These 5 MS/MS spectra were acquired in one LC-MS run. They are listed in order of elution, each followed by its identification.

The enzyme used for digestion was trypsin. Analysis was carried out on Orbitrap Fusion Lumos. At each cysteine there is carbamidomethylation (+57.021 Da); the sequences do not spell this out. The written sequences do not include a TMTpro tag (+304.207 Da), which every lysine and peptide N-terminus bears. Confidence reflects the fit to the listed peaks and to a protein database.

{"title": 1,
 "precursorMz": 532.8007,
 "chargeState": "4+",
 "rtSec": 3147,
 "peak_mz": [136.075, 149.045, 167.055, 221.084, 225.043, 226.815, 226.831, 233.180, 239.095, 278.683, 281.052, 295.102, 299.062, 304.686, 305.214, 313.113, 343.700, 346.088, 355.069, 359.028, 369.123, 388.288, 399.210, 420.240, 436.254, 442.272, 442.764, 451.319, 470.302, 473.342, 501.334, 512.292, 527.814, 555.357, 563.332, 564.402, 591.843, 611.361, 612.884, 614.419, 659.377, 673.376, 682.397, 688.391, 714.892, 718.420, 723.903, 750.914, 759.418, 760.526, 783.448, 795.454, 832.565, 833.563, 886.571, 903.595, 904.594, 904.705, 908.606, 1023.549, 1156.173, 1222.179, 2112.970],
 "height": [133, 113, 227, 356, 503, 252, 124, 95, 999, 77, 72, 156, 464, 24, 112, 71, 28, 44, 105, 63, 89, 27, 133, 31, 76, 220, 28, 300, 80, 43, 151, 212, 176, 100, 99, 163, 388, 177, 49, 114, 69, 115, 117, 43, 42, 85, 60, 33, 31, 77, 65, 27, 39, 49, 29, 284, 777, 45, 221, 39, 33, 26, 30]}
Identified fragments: 136.075 = imm(Y) | 305.214 = whole tag | 399.210 = y3 | 436.254 = b1 | 470.302 = b3++ | 512.292 = y4 | 527.814 = b4++ | 563.332 = b5++ | 591.843 = b6++ | 611.361 = y5 | 673.376 = b7++ | 682.397 = y6 | 714.892 = b8-H2O++ | 723.903 = b8++ | 759.418 = b9++ | 783.448 = y7
Peptide candidates:
- MAKDAGYTAVISHR (secure, 99%)

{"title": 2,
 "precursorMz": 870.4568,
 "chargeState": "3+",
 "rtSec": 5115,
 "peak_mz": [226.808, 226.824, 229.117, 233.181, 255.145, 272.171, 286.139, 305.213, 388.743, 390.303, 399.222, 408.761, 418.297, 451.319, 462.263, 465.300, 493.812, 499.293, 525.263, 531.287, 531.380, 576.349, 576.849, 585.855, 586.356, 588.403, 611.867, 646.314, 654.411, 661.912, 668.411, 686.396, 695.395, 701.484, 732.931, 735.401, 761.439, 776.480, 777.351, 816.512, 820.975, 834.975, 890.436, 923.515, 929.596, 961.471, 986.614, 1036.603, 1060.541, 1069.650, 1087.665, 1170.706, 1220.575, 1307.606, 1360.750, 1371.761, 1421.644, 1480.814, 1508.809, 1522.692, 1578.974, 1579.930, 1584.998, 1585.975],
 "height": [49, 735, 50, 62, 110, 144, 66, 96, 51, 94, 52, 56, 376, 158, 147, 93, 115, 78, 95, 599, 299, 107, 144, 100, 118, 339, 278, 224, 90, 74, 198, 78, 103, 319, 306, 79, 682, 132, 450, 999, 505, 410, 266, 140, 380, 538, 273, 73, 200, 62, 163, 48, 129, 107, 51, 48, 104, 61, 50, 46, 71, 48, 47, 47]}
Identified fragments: 229.117 = ID internal | 255.145 = y2-NH3 | 272.171 = y2 | 286.139 = GID internal | 305.213 = whole tag | 390.303 = a1 | 399.222 = IGID internal | 418.297 = b1 | 531.287 = y5 | 531.380 = b2 | 588.403 = b3 | 646.314 = y6 | 701.484 = b4 | 777.351 = y7 | 816.512 = b5 | 890.436 = y8 | 929.596 = b6 | 961.471 = y9 | 986.614 = b7 | 1060.541 = y10 | 1069.650 = b8-H2O | 1087.665 = b8 | 1170.706 = b9-H2O | 1220.575 = y11 | 1307.606 = y12 | 1421.644 = y13 | 1522.692 = y14
Peptide candidates:
- IIGIDLGTTNSCVAIMDGTTPR (secure, 99%)

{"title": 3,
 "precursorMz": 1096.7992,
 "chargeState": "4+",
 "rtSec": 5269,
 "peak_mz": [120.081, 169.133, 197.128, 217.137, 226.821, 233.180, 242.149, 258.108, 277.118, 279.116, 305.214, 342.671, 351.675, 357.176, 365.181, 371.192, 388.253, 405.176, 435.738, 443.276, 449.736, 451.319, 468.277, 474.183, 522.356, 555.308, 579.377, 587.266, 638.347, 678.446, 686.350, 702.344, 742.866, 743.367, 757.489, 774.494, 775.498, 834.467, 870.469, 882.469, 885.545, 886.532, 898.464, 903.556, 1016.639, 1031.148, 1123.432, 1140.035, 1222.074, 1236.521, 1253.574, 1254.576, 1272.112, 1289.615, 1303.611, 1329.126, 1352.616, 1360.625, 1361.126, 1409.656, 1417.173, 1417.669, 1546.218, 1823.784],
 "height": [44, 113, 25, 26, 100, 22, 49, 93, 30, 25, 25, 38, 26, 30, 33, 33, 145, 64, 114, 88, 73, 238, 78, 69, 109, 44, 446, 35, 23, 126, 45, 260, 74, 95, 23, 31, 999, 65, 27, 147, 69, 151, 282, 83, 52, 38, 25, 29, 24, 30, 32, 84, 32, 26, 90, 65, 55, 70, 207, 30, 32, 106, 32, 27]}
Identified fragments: 120.081 = imm(F) | 169.133 = PV-CO internal | 197.128 = PV internal | 242.149 = IQ internal | 258.108 = QE internal | 277.118 = EF internal | 279.116 = FM internal | 305.214 = whole tag | 357.176 = DIQ internal | 371.192 = IQE internal | 388.253 = y5++ | 405.176 = QEF internal | 451.319 = y1 | 468.277 = b1 | 474.183 = PMMN internal | 522.356 = y2 | 555.308 = b2 | 579.377 = y3 | 587.266 = PMMNI internal | 638.347 = b3-CH4SO | 678.446 = y4 | 702.344 = b3 | 775.498 = y5 | 834.467 = b5-CH4SO | 870.469 = a5 | 886.532 = y6-NH3 | 898.464 = b5 | 903.556 = y6 | 1016.639 = y7 | 1253.574 = b20++ | 1360.625 = b22++ | 1361.126 = b22++ isotope | 1417.173 = b23++
Peptide candidates:
- YSM(+15.99)PVPMMNIINGGEHADNNVDIQEFMIQPVGAK (probable, 85%)
- anything else (outside chance, 15%)

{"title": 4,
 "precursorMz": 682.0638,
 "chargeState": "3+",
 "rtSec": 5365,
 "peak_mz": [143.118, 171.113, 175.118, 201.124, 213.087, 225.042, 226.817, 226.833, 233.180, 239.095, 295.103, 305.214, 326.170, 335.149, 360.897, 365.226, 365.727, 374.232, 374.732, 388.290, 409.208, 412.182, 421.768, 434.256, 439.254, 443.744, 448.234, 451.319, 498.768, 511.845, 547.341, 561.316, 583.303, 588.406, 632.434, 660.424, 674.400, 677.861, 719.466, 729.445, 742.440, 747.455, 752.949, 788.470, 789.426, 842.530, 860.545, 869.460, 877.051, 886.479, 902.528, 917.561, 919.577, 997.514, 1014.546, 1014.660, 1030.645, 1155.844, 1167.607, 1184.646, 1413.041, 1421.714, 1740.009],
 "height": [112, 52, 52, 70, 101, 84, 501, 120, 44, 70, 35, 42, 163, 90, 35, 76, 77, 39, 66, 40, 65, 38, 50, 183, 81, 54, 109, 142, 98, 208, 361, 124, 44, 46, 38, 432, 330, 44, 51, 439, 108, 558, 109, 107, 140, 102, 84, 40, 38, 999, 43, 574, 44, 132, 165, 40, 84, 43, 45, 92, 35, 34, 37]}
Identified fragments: 143.118 = IG-CO internal | 171.113 = IG internal | 175.118 = y1 | 201.124 = LS internal | 213.087 = PD internal | 305.214 = whole tag | 326.170 = PDI internal | 335.149 = y2 | 434.256 = b1 | 439.254 = PDIL internal | 443.744 = y7++ | 448.234 = y3 | 498.768 = y8-H2O++ | 547.341 = b2 | 561.316 = y4 | 632.434 = a3 | 660.424 = b3 | 674.400 = y5 | 719.466 = a4 | 729.445 = b4-H2O | 747.455 = b4 | 789.426 = y6 | 842.530 = b5-H2O | 860.545 = b5 | 869.460 = y7-NH3 | 886.479 = y7 | 917.561 = b6 | 997.514 = y8-NH3 | 1014.546 = y8 | 1030.645 = b7 | 1167.607 = y10-NH3 | 1184.646 = y10
Peptide candidates:
- ELLSIGIQPDILICR (secure, 99%)

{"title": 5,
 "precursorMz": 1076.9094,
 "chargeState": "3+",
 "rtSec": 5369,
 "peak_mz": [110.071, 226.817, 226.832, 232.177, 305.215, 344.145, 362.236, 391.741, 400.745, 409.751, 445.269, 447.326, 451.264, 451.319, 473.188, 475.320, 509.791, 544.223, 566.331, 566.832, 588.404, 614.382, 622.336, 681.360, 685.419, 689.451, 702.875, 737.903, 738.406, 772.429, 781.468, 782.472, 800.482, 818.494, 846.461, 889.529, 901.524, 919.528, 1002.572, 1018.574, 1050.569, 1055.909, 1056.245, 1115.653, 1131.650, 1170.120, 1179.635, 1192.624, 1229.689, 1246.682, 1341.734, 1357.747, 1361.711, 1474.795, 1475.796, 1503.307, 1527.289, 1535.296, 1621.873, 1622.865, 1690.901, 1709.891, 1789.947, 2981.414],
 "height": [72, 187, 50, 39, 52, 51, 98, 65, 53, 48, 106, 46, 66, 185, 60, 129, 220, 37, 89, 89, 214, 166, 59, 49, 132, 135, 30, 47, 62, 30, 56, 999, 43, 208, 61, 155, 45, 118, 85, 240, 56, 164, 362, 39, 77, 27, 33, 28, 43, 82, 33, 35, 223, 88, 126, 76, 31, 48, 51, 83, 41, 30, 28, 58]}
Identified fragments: 110.071 = imm(H) | 305.215 = whole tag | 344.145 = LDD internal | 362.236 = b1 | 391.741 = y4++ | 447.326 = a2 | 451.319 = y1 | 473.188 = ELDD internal | 475.320 = b2 | 588.404 = b3 | 614.382 = y2 | 685.419 = y3 | 689.451 = b4 | 782.472 = y4 | 800.482 = b5-H2O | 818.494 = b5 | 889.529 = b6 | 919.528 = y5 | 1002.572 = y6-CH4SO | 1018.574 = b7 | 1115.653 = y7-CH4SO | 1131.650 = b8 | 1229.689 = y8-CH4SO | 1246.682 = b9 | 1357.747 = y9-CH4SO | 1361.711 = b10 | 1474.795 = b11 | 1475.796 = b11 isotope | 1621.873 = b12 | 1622.865 = b12 isotope | 1789.947 = b14-H2O
Peptide candidates:
- GLLTEAELDDIFSVQNLM(+15.99)HPAYK (secure, 99%)